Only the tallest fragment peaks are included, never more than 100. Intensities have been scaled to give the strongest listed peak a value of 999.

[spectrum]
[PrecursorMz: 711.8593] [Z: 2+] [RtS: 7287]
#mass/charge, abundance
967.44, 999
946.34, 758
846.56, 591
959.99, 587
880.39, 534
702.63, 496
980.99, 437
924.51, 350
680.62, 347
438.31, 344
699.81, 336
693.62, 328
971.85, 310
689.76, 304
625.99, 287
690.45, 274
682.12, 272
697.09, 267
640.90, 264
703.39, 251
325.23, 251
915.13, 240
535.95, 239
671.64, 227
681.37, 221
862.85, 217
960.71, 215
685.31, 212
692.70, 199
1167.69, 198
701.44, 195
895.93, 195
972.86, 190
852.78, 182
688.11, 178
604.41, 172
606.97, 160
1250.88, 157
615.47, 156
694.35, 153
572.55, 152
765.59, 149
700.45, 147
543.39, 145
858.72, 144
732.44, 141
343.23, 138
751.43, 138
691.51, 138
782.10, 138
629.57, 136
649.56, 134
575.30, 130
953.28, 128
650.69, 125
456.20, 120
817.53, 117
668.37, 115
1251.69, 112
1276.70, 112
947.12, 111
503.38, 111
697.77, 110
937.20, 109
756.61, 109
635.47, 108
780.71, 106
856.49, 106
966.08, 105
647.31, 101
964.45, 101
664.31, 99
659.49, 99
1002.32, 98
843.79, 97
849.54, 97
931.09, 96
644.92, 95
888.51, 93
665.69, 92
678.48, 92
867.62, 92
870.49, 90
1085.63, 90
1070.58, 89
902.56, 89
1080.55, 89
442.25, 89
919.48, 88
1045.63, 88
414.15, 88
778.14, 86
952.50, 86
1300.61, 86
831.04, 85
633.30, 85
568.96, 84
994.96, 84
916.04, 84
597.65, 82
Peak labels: y6 (668.37), y8 (880.39), y9 (967.44), y10 (1080.55), y11 (1167.69), b3 (343.23), b4 (456.20), b5 (543.39), b8 (902.56), b12 (1276.70), b3-H2O (325.23), b4-H2O (438.31), precursor-H2O++ (702.63)
Sequences that fit:
1) (carb)-VISISPDFAESSK [0.85]
Formula: C62H99N15O23
Mass error: +0.2 ppm
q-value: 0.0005
Protein: Nitrate reductase alpha chain (narG, P42175)
Organism: Bacillus subtilis
Measured neutral mass: 1421.704 Da
Residues whose order the peaks leave open: V1-I2, P6-D7, A9-S12

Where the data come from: The sample was sourced from Bacillus subtilis subsp. subtilis str. 168. Conditions of this sample: strain: 168 trp+; material: cells; extract: Lys-C digest; method: LTQ Orbitrap Elite, CID. Ion dissociation was performed by CID. Low-resolution MS/MS; allow 0.5 m/z on fragment masses.